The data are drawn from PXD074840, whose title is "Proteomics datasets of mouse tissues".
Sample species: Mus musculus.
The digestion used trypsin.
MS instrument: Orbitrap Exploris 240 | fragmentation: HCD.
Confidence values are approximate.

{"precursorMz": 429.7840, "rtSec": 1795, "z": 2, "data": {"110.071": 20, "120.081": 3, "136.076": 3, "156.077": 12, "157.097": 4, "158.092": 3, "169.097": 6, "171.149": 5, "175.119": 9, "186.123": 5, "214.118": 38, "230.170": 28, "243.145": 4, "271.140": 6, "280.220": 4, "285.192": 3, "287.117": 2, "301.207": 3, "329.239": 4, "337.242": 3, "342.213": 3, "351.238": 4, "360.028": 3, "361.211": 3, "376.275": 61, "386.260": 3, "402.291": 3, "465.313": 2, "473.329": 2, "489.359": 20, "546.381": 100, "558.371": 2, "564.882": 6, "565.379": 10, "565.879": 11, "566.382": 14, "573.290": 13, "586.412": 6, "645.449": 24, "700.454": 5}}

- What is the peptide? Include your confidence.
  GGVVGIK(tmt) (confidence 90%)

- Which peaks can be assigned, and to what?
  157.097 is internal GV | 186.123 is a3 | 214.118 is b3 | 230.170 is whole tag | 376.275 is y1 | 489.359 is y2 | 546.381 is y3 | 645.449 is y4

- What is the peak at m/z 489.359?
  You are looking at y2 at m/z 489.359, which corresponds to the last 2 residues (IK), charge 1+.

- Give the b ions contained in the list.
  b3.

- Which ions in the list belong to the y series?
  y1, y2, y3 and y4.